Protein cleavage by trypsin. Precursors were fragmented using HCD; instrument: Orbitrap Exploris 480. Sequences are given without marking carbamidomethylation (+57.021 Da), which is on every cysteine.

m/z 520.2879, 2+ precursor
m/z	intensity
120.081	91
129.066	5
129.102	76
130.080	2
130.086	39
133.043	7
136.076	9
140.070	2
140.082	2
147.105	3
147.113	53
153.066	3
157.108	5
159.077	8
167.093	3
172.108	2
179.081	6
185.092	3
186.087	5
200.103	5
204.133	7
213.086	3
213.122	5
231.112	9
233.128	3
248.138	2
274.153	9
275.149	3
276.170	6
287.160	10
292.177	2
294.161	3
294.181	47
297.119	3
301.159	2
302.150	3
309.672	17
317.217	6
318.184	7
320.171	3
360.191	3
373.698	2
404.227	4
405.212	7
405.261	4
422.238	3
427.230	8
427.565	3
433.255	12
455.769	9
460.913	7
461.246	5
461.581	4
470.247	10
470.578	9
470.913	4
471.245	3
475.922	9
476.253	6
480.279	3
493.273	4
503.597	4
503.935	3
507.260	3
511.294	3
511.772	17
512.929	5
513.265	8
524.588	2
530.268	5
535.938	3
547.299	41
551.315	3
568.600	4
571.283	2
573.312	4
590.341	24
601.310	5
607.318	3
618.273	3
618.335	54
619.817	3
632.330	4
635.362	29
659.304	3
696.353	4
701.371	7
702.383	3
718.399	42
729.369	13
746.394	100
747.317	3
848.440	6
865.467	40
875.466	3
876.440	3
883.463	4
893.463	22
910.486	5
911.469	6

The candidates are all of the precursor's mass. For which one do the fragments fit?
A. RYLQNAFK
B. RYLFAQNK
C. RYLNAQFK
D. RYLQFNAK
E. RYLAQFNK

Answer: C

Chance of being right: 99%
Identified fragments: {"imm. F": 120.081, "y1-H2O": 129.102, "y1-NH3": 130.086, "imm. Y": 136.076, "y1": 147.113, "internal-AQ-CO": 172.108, "internal-NA": 186.087, "internal-AQ": 200.103, "b4++": 274.153, "y2-H2O": 276.170, "a2": 292.177, "y2": 294.181, "b5-NH3++": 301.159, "b5++": 309.672, "b2": 320.171, "b6++": 373.698, "y3-H2O": 404.227, "y3-NH3": 405.212, "a3": 405.261, "y3": 422.238, "internal-LNAQ": 427.230, "b3": 433.255, "y4-NH3": 476.253, "y4": 493.273, "prec-NH3++": 511.772, "b4-NH3": 530.268, "b4": 547.299, "a5": 590.341, "b5-NH3": 601.310, "y5": 607.318, "b5": 618.335, "a6": 718.399, "b6-NH3": 729.369, "b6": 746.394, "a7": 865.467, "b7-NH3": 876.440, "y7": 883.463, "b7": 893.463}